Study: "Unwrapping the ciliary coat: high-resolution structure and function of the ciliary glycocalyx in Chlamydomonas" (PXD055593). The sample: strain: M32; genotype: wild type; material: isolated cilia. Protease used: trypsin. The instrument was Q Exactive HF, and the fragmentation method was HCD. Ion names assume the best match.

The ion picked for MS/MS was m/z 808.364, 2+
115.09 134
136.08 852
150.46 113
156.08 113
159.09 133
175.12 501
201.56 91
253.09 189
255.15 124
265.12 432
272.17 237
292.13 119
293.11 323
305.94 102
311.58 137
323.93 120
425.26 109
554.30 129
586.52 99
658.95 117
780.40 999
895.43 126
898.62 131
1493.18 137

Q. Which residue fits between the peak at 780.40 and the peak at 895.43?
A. With a residue mass of 115.03, aspartate (D) matches the gap of 115.03.

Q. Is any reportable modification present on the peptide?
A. Negative.

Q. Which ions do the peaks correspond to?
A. 136.08 [imm Y] | 175.12 [y1] | 253.09 [int. HD] | 265.12 [a2] | 292.13 [int. YQ] | 293.11 [b2] | 425.26 [y3] | 554.30 [y4] | 780.40 [y6] | 895.43 [y7]

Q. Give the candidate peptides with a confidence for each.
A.
- YEYQHDPEELHR (secure, 99%)

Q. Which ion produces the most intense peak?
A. m/z: 780.40 | Ion: y6 | Description: the last 6 residues (PEELHR), charge 1+